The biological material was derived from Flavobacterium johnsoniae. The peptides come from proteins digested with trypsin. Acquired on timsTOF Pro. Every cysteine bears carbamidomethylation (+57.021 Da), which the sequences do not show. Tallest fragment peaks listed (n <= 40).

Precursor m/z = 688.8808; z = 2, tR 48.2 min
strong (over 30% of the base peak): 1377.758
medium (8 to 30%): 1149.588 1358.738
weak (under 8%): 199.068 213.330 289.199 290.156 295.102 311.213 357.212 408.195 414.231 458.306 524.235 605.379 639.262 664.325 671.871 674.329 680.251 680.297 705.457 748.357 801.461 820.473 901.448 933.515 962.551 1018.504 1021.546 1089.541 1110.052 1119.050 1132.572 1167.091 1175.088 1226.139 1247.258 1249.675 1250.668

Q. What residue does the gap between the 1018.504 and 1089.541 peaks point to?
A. Subtraction gives 71.037, which matches the residue mass of alanine (A) (71.037).

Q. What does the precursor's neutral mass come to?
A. M = (m/z − 1.00728) × 2 = 1375.747 Da.

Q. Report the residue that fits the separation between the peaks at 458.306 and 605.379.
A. A residue mass of 147.068, that of phenylalanine (F), matches the observed gap of 147.073.

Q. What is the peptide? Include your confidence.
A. KVESNDVFVAIR (99%)

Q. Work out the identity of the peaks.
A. 357.212: b3, 458.306: y4, 605.379: y5, 801.461: y7-H2O, 901.448: b8-H2O, 933.515: y8, 1018.504: b9, 1089.541: b10, 1132.572: y10-NH3, 1149.588: y10